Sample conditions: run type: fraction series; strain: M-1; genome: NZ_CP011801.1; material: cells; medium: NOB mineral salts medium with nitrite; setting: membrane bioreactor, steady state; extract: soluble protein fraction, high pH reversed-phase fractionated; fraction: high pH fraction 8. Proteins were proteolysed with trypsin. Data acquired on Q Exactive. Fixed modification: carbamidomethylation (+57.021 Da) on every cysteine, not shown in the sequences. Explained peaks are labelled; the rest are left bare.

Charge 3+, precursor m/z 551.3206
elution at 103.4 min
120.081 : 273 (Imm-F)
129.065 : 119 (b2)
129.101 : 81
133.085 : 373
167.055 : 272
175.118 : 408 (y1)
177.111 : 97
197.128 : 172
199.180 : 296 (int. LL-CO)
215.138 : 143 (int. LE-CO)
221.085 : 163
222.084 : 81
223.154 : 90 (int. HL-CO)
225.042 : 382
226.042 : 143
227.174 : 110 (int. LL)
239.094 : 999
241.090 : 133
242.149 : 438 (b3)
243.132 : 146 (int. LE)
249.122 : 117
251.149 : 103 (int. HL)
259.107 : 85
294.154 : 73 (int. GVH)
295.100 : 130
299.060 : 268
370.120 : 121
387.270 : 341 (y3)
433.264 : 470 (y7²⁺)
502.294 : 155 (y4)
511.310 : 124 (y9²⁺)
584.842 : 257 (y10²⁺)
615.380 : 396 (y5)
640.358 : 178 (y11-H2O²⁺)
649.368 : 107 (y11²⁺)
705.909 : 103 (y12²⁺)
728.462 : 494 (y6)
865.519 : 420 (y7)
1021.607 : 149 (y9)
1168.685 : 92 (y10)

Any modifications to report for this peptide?
No reportable modification.

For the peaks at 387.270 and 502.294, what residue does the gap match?
Gap of 115.024 observed, consistent with residue mass 115.027 for aspartate (D).

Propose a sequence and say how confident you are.
GALLEFGVHLLDLVR [very high, 99%]

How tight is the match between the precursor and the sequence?
Calculation gives m/z 551.3225, hence an error of -3.5 ppm.

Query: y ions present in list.
y1, y3, y4, y5, y6, y7, y9, y10, y11 and y12.

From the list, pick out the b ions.
b2 and b3.

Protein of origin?
Putative Oxidoreductase, GFO/IDH/MOCA family (NITMOv2_2240, A0A0K2GCG9), residues 176 to 190.